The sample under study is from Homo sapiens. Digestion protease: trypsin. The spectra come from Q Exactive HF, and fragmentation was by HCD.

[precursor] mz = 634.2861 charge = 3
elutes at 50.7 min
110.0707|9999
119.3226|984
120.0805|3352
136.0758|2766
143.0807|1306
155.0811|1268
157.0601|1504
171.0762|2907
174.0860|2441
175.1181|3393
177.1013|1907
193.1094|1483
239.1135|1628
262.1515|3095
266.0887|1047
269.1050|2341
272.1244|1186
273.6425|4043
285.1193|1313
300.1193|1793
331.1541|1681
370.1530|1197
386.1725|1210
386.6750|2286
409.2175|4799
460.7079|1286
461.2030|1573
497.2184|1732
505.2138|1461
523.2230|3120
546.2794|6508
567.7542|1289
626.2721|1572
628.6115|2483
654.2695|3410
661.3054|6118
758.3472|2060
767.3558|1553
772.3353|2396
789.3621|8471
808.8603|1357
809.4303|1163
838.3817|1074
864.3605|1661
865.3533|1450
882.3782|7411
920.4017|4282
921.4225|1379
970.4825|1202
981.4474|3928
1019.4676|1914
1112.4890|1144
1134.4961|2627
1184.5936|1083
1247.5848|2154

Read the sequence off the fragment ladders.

The precursor's neutral mass is 1899.836 Da, given m/z 634.2861 and charge 3+.

y series (read from the C-terminus; start 19.018, water plus a proton):
y1 175.1181: +156.1003 = R
y2 262.1515: +87.0334 = S
y3 409.2175: +147.0660 = F
y4 546.2794: +137.0619 = H
y5 661.3054: +115.0260 = D
y6 789.3621: +128.0567 = Q
y7 920.4017: +131.0396 = M
y8 1019.4676: +99.0659 = V
y9 1134.4961: +115.0285 = D
y10 1247.5848: +113.0887 = L/I
End of the y ladder to MH+: 653.26 = an open gap

Starting from a proton (1.007), the b series reads from the N-terminus:
b1 157.0601: +156.0528 = Q with the terminal +27.99
b2 285.1193: +128.0592 = Q
b3 386.1725: +101.0532 = T
b4 523.2230: +137.0505 = H
b5 654.2695: +131.0465 = M
b6 767.3558: +113.0863 = L/I
b7 882.3782: +115.0224 = D
b8 981.4474: +99.0692 = V
b9 1112.4890: +131.0416 = M

Match: [Formyl]-QQTHMLDVMQDHFSR, calculated mass 1899.836 Da. Telling L from I takes more than these masses.

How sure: very likely
Assigned peaks:
110.0707	imm(H)
789.3621	y6
882.3782	b7
546.2794	y4
661.3054	y5
409.2175	y3
920.4017	y7
273.6425	y4²⁺
981.4474	b8
654.2695	b5
175.1181	y1
120.0805	imm(F)
523.2230	b4
262.1515	y2
1134.4961	y9
628.6115	parent-NH3³⁺
772.3353	y6-NH3
269.1050	int HM
386.6750	y6-NH3²⁺
1247.5848	y10
758.3472	y12²⁺
1019.4676	y8
497.2184	int HMLD
331.1541	y5²⁺
864.3605	b7-H2O
239.1135	int TH
626.2721	a5
767.3558	b6
157.0601	b1
505.2138	b4-H2O
865.3533	b7-NH3
808.8603	y13²⁺
285.1193	b2
567.7542	y9²⁺
460.7079	y7²⁺
386.1725	b3
370.1530	int THM
1112.4890	b9